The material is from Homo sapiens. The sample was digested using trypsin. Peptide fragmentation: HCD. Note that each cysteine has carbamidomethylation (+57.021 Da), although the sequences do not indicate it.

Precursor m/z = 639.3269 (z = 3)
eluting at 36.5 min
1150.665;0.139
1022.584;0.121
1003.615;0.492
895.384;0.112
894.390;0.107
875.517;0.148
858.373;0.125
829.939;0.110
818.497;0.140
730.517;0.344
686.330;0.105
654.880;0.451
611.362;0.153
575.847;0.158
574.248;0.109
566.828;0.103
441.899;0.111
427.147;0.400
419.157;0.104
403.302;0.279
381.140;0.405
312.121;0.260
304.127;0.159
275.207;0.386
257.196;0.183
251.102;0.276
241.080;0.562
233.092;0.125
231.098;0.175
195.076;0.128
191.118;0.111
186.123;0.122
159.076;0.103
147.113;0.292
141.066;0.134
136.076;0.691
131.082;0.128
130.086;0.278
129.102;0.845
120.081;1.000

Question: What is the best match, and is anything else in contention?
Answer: EEADYSAFGTDTLIKKK - 99%

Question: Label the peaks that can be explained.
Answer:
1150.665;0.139 [unknown]
1022.584;0.121 [unknown]
1003.615;0.492 [y9]
895.384;0.112 [unknown]
894.390;0.107 [unknown]
875.517;0.148 [unknown]
858.373;0.125 [unknown]
829.939;0.110 [unknown]
818.497;0.140 [unknown]
730.517;0.344 [y6]
686.330;0.105 [unknown]
654.880;0.451 [y12++]
611.362;0.153 [y11++]
575.847;0.158 [y10++]
574.248;0.109 [unknown]
566.828;0.103 [unknown]
441.899;0.111 [unknown]
427.147;0.400 [b4-H2O]
419.157;0.104 [unknown]
403.302;0.279 [y3]
381.140;0.405 [unknown]
312.121;0.260 [b3-H2O]
304.127;0.159 [unknown]
275.207;0.386 [y2]
257.196;0.183 [y2-H2O]
251.102;0.276 [internal YS]
241.080;0.562 [b2-H2O]
233.092;0.125 [internal YS-H2O]
231.098;0.175 [a2]
195.076;0.128 [unknown]
191.118;0.111 [unknown]
186.123;0.122 [unknown]
159.076;0.103 [internal SA]
147.113;0.292 [y1]
141.066;0.134 [internal SA-H2O]
136.076;0.691 [immonium Y]
131.082;0.128 [internal SA-CO]
130.086;0.278 [y1-NH3]
129.102;0.845 [y1-H2O]
120.081;1.000 [immonium F]

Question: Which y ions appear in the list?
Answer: y1, y2, y3, y6, y9, y10, y11 and y12.